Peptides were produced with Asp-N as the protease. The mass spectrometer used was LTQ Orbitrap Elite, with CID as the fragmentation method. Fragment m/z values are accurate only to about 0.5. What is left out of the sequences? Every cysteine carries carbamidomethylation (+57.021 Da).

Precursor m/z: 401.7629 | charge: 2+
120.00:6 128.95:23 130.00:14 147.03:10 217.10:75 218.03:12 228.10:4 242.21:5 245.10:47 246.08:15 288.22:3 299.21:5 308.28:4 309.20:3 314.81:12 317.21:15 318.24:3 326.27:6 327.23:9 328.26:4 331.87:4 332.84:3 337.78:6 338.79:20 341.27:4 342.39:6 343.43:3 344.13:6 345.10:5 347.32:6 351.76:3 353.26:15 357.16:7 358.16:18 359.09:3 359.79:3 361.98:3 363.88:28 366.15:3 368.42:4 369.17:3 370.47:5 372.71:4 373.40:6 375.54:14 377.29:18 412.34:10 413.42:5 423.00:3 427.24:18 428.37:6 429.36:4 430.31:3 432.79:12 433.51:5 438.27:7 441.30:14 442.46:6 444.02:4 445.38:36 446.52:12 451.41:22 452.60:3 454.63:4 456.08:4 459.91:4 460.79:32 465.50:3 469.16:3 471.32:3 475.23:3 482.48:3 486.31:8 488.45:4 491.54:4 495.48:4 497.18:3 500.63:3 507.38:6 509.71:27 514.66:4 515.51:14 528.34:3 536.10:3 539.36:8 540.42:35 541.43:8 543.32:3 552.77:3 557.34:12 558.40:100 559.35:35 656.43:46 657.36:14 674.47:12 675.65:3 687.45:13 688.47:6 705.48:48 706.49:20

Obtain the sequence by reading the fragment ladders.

In neutral form, the 2+ precursor at m/z 401.7629 has a mass of 801.511 Da.

The y series goes from the C-terminus, and its starting value is water plus a proton (19.018):
y1 147.03: +128.01 = K/Q
y3 317.21: +170.18 = a mass that would fit A + V, or G + L/I
y4 445.38: +128.17 = K/Q
y5 558.40: +113.02 = L/I
y6 705.48: +147.08 = F
Beyond the last y ion, up to the whole peptide (MH+): 97.04 = P

b ladder, read from the N-terminal end, beginning with a proton (1.007):
b2 245.10: +244.09 = a mass that would fit D + E, or F + P, or L/I + M, or M(+15.99) + P
b3 358.16: +113.06 = L/I
b4 486.31: +128.15 = K/Q
b5 557.34: +71.03 = A
b6 656.43: +99.09 = V
The last b ion falls 128.08 short of MH+ minus water, which corresponds to K/Q

The match is the peptide PFIKAVK. Its calculated mass is 801.511 Da. Caveat: nothing in these steps tells L from I or K from Q.

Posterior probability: 99%
Peak labels: y1 147.03 | y3 317.21 | y4 445.38 | y5 558.40 | y6 705.48 | y6++ 353.26 | b2 245.10 | b3 358.16 | b4 486.31 | b5 557.34 | b6 656.43 | y3-H2O 299.21 | b5-H2O 539.36 | a2 217.10 | immonium F 120.00 | b3 13C 359.09 | y4 13C 446.52 | y5 13C 559.35 | b6 13C 657.36 | y6 13C 706.49